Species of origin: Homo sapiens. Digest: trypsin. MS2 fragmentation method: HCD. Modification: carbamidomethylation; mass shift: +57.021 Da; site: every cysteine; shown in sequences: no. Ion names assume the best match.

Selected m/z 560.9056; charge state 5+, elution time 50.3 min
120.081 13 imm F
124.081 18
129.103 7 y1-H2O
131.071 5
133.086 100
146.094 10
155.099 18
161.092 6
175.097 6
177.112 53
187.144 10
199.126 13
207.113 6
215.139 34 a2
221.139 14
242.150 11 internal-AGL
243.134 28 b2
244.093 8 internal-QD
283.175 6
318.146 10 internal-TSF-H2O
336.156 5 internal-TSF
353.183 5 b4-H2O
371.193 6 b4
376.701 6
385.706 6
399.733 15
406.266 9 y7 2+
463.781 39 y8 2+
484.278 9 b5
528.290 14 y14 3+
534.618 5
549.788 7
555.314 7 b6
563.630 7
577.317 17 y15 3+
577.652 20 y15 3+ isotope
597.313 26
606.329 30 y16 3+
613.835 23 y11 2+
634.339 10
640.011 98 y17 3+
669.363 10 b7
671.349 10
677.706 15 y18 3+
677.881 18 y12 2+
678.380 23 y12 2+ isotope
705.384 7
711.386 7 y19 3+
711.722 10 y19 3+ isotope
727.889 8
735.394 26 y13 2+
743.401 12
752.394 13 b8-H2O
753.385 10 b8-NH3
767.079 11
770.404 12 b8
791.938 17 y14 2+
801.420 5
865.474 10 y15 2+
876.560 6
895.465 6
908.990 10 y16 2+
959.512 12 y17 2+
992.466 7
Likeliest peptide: LEAGLANTITSFIDKGQDDRGPVVRK
Conf.: 99%
PTMs: none
Elemental formula: C121H202N36O40
Theoretical neutral mass: 2799.4879 Da
Mass error: +1.3 ppm
Share of listed intensity explained: 58%
Source protein: Growth/differentiation factor 5 (GDF5, P43026)
Taxon: Homo sapiens
Observed mass: 2799.492 Da